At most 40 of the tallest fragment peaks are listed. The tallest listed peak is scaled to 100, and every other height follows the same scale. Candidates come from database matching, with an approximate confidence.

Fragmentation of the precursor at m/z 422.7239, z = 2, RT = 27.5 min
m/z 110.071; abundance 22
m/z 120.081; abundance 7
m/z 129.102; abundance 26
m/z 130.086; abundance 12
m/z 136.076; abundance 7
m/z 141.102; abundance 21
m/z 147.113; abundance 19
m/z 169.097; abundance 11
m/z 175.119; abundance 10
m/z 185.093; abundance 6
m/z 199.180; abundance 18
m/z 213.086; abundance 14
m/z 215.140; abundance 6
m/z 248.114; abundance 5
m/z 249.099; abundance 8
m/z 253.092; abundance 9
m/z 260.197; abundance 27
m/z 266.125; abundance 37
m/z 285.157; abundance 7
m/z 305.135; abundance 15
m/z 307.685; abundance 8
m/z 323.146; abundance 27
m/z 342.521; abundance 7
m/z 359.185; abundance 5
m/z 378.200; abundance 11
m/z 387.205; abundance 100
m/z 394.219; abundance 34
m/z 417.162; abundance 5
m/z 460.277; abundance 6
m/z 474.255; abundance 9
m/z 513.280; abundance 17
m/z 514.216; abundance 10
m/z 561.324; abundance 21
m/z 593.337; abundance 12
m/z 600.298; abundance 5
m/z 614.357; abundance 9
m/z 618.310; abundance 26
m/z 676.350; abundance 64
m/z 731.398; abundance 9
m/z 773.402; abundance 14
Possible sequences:
1. APN[Deamidated]TAELK: 99%
PTMs: deamidation on N3; Molecular formula: C36H61N9O14; Precursor mass error: -0.7 ppm; Share of listed intensity explained: 53%; Bonds covered: 6 of 7; Protein match: Transcription factor p65 (RELA, Q04206); Position in protein: 188-195; Species: Homo sapiens
Ion assignments: 387.205 (y7 2+), 676.350 (y6), 260.197 (y2), 129.102 (y1-H2O), 561.324 (y5), 141.102 (a2), 147.113 (y1), 213.086 (int PN[Deamidated]), 773.402 (y7), 130.086 (y1-NH3), 378.200 (y7-H2O 2+), 169.097 (b2), 514.216 (int PN[Deamidated]TAE), 460.277 (y4), 185.093 (int PN[Deamidated]-CO), 417.162 (int N[Deamidated]TAE)

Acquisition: The biological material was derived from Homo sapiens. Protease used: trypsin. The spectra were recorded with HCD fragmentation.